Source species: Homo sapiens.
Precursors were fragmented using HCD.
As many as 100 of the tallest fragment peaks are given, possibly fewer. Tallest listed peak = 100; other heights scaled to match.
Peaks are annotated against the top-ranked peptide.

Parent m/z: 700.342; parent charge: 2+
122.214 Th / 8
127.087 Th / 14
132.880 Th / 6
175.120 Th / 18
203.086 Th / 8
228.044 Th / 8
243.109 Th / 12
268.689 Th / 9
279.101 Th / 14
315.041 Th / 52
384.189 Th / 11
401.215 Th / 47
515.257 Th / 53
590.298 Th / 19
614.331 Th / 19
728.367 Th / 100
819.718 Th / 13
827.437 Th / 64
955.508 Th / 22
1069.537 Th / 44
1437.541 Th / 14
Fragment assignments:
mz,ion
175.120,y1
401.215,y3
515.257,y4
614.331,y5
728.367,y6
827.437,y7
955.508,y8
1069.537,y9
203.086,b2
384.189,y3-17
590.298,y10-18(2+)
243.109,internal-QN
Proposed peptide: AMQNQVNVNPER
Probability: 0.99
Mods: none
Calculated mass: 1398.6674 Da
Bonds covered: 9 of 11
Protein: GA-binding protein subunit beta-2 (GABPB2, Q8TAK5)
Species: Homo sapiens